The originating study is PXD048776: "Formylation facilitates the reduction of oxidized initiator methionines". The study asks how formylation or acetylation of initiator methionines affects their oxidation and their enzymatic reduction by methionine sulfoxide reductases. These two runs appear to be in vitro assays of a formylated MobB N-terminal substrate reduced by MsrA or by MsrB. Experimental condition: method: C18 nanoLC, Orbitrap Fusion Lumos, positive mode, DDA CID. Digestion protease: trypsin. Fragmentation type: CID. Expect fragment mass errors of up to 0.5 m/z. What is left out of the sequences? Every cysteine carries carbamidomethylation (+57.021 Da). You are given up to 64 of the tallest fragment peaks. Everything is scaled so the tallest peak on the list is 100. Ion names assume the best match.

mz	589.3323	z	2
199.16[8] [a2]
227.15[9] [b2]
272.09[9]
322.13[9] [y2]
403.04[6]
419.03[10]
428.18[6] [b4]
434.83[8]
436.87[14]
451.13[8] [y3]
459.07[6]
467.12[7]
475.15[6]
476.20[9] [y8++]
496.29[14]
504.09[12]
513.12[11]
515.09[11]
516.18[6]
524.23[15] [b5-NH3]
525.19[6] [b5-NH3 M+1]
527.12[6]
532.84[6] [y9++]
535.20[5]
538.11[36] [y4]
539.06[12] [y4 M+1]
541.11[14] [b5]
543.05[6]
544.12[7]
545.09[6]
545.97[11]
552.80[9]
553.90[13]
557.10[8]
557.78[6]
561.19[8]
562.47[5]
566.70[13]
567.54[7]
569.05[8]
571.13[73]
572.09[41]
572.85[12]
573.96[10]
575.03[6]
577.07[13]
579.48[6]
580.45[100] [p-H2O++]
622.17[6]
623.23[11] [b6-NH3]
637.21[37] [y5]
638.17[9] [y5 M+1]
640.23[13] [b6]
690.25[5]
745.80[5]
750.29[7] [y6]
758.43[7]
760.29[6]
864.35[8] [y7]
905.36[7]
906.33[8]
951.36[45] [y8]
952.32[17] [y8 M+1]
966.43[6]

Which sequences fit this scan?
LLSNLVSEFR
Reliability: 0.99
Close rivals: none close

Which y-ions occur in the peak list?
y2, y3, y4, y5, y6, y7, y8 and y9.

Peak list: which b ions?
b2, b4, b5 and b6.